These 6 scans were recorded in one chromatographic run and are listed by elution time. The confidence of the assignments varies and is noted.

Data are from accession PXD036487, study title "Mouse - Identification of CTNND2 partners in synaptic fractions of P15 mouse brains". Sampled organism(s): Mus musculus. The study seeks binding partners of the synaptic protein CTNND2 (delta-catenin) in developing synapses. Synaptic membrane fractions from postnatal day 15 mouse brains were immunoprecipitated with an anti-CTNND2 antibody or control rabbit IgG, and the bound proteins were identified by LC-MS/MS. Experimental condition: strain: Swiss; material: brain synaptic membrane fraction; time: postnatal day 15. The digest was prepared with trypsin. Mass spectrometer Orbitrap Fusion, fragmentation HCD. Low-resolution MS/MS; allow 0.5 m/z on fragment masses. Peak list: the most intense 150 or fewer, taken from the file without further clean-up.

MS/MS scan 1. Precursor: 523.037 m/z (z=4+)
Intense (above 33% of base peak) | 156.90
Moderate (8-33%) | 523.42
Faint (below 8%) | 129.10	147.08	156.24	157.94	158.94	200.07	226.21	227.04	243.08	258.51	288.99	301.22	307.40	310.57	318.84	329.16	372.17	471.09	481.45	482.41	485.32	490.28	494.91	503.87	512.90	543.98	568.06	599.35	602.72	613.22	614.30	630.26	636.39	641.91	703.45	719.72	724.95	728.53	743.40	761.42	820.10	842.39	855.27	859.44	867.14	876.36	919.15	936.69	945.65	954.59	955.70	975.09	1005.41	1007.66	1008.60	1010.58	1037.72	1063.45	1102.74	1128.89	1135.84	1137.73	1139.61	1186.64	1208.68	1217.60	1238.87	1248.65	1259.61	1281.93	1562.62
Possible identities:
1) KQKPPEAEVQPEDGALPKK - tentative
Matched peaks: nothing assigned

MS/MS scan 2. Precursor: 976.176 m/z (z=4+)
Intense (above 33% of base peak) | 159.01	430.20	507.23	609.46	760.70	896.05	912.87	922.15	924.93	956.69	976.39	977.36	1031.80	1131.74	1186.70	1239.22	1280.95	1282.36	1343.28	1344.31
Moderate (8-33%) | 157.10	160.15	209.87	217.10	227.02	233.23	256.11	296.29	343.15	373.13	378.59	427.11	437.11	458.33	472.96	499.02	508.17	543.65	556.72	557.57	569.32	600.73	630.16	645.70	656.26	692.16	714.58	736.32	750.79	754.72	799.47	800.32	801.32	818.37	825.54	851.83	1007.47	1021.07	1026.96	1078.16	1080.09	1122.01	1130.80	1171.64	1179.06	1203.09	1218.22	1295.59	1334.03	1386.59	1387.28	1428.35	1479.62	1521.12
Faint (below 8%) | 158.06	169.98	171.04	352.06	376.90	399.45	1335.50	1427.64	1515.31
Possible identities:
1) RASSDLDQASVSPSEEDSESPSESEKTSDQDFTPEK - good
Order taken from the database: R1-L6, D7-Q8, S10-V11, P13-E15, D17-S18, S20-S22, E23-E25, K26-Q30, D31-T33, P34-K36
Matched peaks:
ion	m/z
y3	373.13
b8 2+	437.11
b9 2+	472.96
b12 2+	609.46
b6	630.16
y6	736.32
y24 3+	896.05
y16 2+ or b26 3+	912.87
y25 3+	924.93
y17 2+	956.69
y18 2+	1021.07
y20 2+	1122.01
b22 2+	1131.74
y21 2+	1186.70
y11	1295.59
y24 2+	1343.28
y25 2+	1386.59
y27 2+	1479.62
y28 2+	1515.31

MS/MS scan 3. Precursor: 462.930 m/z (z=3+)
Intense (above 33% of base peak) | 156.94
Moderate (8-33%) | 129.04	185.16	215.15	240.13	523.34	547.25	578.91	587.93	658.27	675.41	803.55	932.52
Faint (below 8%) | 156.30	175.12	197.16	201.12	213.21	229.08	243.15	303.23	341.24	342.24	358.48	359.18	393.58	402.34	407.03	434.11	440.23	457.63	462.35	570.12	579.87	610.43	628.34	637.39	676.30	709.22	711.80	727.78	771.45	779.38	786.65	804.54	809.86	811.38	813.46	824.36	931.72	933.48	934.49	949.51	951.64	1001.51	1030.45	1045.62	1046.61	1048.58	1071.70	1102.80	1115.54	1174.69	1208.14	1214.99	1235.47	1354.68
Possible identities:
1) IVELEKQLMQR - firm
Order taken from the database: none
Matched peaks:
ion	m/z
y1	175.12
a2	185.16
b2	213.21
y2	303.23
b3	342.24
y6 2+	402.34
y3	434.11
y8 2+	523.34
y4	547.25
y9-H2O 2+	578.91
y9 2+	587.93
y10-H2O 2+	628.34
y10 2+	637.39
y5-NH3	658.27
y5	675.41
y5 isotope	676.30
y6	803.55
y6 isotope	804.54
y7	932.52
y7 isotope	933.48
y8	1045.62
y8 isotope	1046.61
y9	1174.69

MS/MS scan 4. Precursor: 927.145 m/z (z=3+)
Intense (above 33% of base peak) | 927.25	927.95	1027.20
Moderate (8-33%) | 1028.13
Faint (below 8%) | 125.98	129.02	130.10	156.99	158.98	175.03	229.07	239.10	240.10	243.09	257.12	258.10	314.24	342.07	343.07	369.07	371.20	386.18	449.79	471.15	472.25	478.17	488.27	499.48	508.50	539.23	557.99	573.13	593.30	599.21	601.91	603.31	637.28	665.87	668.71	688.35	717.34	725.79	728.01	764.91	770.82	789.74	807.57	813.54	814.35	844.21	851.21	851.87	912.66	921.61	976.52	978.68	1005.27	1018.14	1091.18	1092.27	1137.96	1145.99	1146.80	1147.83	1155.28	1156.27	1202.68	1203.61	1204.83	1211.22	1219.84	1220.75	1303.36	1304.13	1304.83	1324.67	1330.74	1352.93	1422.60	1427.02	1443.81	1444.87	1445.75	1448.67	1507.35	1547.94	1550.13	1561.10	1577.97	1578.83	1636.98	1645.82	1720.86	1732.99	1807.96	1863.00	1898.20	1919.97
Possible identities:
1) [Acetyl]-GEIEQKPTPASRLGAPENSGISTLER - good
Order taken from the database: G1-E2, T8-A15, P16-E25
Matched peaks:
ion	m/z
y1-H2O	156.99
y1	175.03
b2	229.07
a3	314.24
b3	342.07
b4	471.15
b4 isotope	472.25
y21 3+	728.01
b15 2+	789.74
y24 3+	851.21
p-H2O 3+	921.61
y19 2+	978.68
y20-H2O 2+	1018.14
y20 2+	1027.20
y21 2+	1091.18
y22 2+	1155.28
y11	1202.68
y11 isotope	1203.61
y23 2+	1219.84

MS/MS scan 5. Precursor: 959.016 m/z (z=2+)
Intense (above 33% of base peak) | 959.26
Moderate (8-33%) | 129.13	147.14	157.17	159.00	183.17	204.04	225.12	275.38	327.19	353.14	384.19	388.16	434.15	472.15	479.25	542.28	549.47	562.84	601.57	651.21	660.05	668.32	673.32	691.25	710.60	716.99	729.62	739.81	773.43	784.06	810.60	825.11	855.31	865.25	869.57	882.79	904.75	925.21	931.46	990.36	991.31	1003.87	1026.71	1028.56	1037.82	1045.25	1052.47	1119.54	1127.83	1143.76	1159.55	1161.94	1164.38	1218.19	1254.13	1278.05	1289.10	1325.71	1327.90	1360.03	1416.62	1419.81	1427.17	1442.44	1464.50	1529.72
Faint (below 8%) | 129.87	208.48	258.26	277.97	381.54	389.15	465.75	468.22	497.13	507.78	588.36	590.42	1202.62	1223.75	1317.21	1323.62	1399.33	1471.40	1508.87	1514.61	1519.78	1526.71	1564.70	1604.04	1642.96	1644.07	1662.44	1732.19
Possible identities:
1) KGQPNLNLQMEYLLQK - good
Order taken from the database: K1-Q3, P4-L8, Q9-Y12
Matched peaks:
ion	m/z
y1	147.14
y3	388.16
b8	865.25
y8	1052.47
b12	1416.62
b13	1529.72
y13	1604.04
b14	1642.96
b14 isotope	1644.07

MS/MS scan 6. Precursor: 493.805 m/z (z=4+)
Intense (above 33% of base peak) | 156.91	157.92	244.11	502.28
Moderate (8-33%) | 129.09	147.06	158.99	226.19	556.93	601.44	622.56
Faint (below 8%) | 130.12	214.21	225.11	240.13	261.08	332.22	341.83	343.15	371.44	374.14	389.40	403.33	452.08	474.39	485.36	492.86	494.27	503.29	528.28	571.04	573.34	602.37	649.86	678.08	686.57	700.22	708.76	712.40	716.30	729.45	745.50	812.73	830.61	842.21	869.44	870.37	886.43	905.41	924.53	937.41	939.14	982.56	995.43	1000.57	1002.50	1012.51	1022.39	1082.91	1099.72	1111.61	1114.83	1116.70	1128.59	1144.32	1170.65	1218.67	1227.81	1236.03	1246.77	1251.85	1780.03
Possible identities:
1) KLFLVQLQEKALFAVPK - firm
Order taken from the database: K1-L4, L7-Q8, L12-A14
Matched peaks:
ion	m/z
y1-H2O	129.09
y1	147.06
a2	214.21
b2-NH3	225.11
y2-H2O	226.19
y2	244.11
y3	343.15
a4	474.39
b4	502.28
b4 isotope	503.29
y10-H2O 2+	556.93
a5	573.34
b5	601.44
b5 isotope	602.37
y11 2+	622.56
b11 2+	649.86
y12 2+	686.57
b6-NH3	712.40
b6	729.45
y7	745.50
y9	1002.50
b9	1099.72